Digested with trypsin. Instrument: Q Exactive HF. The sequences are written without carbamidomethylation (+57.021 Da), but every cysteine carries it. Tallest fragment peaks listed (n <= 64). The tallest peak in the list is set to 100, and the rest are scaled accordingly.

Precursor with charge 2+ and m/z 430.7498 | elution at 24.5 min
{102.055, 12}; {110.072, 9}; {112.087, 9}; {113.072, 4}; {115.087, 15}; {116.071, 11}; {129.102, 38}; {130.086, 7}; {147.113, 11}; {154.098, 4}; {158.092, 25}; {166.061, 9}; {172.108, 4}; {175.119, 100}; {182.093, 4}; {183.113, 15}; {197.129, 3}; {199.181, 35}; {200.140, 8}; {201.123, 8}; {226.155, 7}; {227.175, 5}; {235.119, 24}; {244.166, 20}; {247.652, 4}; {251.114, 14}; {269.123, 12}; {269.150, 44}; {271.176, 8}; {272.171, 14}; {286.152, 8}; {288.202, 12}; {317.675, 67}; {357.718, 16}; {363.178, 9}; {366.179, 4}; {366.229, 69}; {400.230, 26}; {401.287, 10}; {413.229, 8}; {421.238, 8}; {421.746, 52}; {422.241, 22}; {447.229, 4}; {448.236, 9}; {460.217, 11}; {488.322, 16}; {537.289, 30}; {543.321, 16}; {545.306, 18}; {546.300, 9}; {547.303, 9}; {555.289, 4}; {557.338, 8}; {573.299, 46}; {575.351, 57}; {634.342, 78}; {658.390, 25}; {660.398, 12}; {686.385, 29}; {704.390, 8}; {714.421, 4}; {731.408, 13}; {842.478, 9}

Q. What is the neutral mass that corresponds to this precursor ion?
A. The expression (m/z − 1.00728) × 2 evaluates to 859.485 Da.

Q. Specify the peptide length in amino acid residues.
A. The peptide has 7 residues.

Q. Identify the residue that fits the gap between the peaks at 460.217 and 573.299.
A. They sit 113.082 apart, and that matches leucine or isoleucine (L/I) (residue mass 113.084).

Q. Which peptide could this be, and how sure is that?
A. ERSSLLR
Assignment confidence: 99%

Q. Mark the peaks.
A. 102.06: a1, 112.09: imm. R-NH3, 158.09: y1-NH3, 175.12: y1, 183.11: int SL-H2O, 199.18: int LL-CO, 201.12: int SL, 227.18: int LL, 269.12: b2-NH3, 271.18: y2-NH3, 286.15: b2, 288.20: y2, 357.72: y6-NH3^2, 366.23: y6^2, 401.29: y3, 421.75: p-H2O^2, 422.24: p-NH3^2, 460.22: b4, 488.32: y4, 545.31: a5, 555.29: b5-H2O, 557.34: y5-H2O, 573.30: b5, 575.35: y5, 658.39: a6, 686.39: b6, 714.42: y6-NH3